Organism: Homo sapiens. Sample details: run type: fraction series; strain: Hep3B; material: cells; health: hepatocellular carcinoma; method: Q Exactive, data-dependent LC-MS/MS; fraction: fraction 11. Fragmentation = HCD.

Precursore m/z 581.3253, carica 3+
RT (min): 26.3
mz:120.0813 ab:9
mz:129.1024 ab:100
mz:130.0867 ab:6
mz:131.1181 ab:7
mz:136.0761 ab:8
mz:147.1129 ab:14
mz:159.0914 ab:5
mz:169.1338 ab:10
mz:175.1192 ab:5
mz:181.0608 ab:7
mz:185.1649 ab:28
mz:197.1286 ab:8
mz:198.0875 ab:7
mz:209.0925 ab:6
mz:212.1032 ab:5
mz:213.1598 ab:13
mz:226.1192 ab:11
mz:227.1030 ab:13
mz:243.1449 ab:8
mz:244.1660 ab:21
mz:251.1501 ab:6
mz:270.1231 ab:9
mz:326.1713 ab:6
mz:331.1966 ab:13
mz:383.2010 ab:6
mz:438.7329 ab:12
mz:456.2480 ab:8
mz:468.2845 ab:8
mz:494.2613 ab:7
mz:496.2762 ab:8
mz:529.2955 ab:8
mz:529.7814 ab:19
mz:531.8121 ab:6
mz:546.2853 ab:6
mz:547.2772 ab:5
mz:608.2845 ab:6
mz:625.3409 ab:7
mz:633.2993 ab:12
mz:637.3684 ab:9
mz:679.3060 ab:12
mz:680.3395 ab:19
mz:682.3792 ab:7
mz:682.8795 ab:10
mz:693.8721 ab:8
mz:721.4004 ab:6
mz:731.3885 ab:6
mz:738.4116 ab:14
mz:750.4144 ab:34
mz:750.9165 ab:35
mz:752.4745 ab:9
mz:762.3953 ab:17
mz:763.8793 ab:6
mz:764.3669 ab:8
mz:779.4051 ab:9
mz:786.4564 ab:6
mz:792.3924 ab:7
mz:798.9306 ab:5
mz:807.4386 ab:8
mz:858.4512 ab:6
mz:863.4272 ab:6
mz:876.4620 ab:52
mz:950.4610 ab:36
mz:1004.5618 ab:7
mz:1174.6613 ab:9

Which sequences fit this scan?
KNPEVGLKPVWYSPK, probability 99%

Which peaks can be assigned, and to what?
y1 (147.1129) | y2 (244.1660) | y3 (331.1966) | y4 (494.2613) | y5 (680.3395) | y6 (779.4051) | y7 (876.4620) | y7^2+ (438.7329) | y8 (1004.5618) | y10 (1174.6613) | y11^2+ (637.3684) | y13^2+ (750.4144) | y14^2+ (807.4386) | b2 (243.1449) | b7 (738.4116) | b10^2+ (531.8121) | y1-H2O (129.1024) | y1-NH3 (130.0867) | y7-H2O (858.4512) | y14-NH3^2+ (798.9306) | b2-NH3 (226.1192) | internal-PEV (326.1713) | internal-PEVGL (496.2762) | internal-PVWYS (633.2993) | immonium Y (136.0761) | immonium W (159.0914) | y13^2+ isotope (750.9165)

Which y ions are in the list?
y1, y2, y3, y4, y5, y6, y7, y8, y10, y11, y13 and y14.